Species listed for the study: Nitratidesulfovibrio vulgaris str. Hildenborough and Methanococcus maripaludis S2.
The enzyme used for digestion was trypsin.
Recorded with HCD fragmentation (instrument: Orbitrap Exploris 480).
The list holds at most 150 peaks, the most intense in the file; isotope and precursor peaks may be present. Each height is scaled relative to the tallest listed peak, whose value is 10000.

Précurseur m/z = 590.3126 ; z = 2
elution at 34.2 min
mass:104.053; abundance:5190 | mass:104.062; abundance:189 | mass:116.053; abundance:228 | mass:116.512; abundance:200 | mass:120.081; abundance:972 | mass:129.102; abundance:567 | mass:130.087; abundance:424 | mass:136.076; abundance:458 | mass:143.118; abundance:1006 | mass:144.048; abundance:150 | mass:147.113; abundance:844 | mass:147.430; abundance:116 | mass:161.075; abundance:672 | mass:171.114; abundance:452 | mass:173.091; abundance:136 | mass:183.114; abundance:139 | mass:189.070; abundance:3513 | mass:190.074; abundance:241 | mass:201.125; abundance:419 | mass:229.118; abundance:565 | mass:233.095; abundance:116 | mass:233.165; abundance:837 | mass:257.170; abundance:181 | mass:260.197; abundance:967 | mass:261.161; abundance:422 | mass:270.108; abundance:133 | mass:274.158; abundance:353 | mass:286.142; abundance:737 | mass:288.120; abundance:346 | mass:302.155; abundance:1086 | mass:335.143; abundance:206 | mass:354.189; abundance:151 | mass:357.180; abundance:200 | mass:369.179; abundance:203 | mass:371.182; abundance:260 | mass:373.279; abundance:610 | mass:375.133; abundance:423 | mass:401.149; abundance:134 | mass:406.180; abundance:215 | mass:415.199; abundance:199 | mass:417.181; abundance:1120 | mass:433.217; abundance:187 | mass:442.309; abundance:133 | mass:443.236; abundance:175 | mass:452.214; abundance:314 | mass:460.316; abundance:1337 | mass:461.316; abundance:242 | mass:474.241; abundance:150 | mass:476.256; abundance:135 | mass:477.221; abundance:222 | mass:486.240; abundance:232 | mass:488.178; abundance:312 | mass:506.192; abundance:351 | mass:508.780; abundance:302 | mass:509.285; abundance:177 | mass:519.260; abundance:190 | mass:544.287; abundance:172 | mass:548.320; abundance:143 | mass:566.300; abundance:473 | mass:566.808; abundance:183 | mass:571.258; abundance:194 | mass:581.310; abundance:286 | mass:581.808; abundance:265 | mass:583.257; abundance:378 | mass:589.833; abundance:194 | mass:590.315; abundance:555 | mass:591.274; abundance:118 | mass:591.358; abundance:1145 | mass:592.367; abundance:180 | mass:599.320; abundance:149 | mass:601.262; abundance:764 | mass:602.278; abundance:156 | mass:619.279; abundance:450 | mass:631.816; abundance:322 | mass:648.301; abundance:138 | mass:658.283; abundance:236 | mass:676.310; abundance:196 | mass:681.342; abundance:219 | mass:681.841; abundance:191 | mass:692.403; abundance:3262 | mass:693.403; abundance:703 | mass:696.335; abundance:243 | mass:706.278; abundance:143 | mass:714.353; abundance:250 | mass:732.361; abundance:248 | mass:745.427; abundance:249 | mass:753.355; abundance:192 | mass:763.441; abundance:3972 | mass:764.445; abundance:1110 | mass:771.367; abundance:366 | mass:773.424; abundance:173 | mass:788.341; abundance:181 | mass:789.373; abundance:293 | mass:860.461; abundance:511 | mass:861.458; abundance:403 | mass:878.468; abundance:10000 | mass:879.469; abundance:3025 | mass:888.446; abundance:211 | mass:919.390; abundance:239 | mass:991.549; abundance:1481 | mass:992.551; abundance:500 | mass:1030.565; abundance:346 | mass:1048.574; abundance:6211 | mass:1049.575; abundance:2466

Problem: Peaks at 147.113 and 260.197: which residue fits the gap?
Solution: With a residue mass of 113.084, leucine or isoleucine (L/I) matches the gap of 113.084.

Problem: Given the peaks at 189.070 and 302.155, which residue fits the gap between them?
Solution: The observed gap, 113.085, agrees with the residue mass of leucine or isoleucine (L/I), 113.084.

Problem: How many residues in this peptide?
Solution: Its length is 11 residues.

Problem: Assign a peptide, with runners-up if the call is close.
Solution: MGIDATMSLLK (confidence 0.99)

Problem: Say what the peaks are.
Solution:
104.053,M immonium
129.102,y1-H2O
130.087,y1-NH3
143.118,internal GI-CO
147.113,y1
161.075,a2
171.114,internal GI
173.091,internal AT
183.114,internal SL-H2O
189.070,b2
190.074,b2 isotope
201.125,internal SL
229.118,internal ID
233.095,internal TM
260.197,y2
270.108,internal DAT-H2O
274.158,a3
286.142,internal GID
288.120,internal DAT
302.155,b3
357.180,internal GIDA
373.279,y3
417.181,b4
460.316,y4
461.316,y4 isotope
571.258,b6-H2O
581.310,p-H2O++
581.808,p-H2O++ isotope
590.315,p++
692.403,y6
693.403,y6 isotope
745.427,y7-H2O
763.441,y7
764.445,y7 isotope
860.461,y8-H2O
861.458,y8-H2O isotope
878.468,y8
879.469,y8 isotope
991.549,y9
992.551,y9 isotope
1030.565,y10-H2O
1048.574,y10
1049.575,y10 isotope

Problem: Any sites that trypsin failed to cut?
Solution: No missed cleavages.

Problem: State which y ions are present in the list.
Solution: y1, y2, y3, y4, y6, y7, y8, y9 and y10.

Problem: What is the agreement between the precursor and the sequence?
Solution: +5.7 ppm, based on a calculated m/z of 590.3092.